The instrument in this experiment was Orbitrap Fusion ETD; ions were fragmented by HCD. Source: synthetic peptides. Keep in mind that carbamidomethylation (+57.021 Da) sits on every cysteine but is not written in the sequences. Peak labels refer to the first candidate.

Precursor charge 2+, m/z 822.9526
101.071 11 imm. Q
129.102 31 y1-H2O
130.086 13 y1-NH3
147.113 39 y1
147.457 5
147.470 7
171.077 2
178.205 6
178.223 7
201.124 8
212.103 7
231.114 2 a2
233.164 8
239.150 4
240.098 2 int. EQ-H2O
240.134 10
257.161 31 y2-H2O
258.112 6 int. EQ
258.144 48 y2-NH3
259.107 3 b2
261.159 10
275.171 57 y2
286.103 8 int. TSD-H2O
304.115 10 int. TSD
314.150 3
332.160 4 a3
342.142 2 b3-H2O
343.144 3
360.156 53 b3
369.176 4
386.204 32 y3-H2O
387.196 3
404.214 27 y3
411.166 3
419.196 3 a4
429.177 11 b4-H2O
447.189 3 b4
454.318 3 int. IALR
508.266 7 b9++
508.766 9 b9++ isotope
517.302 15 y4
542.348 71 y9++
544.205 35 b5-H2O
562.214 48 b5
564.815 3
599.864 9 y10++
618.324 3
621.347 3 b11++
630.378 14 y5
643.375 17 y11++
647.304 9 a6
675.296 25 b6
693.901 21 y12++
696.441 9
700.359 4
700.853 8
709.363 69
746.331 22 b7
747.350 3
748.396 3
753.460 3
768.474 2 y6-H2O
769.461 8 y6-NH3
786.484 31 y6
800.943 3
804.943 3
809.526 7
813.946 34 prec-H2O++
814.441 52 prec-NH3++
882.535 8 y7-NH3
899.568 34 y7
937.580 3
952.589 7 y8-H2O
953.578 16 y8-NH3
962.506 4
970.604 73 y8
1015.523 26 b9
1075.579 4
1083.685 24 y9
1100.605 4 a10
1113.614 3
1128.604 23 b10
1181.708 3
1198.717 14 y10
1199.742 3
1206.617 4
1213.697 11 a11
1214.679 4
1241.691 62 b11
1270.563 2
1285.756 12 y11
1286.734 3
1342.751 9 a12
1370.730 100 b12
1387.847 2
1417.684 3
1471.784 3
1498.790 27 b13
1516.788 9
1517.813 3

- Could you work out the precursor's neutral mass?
  The value is 1643.891 Da, the product of (m/z − 1.00728) and 2.

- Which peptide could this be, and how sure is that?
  {"(pyro)-QFTSDIALRLLEQK": "secure, 99%"}

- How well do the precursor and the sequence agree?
  Taking 822.9514 as the calculated m/z, the error equals +1.4 ppm.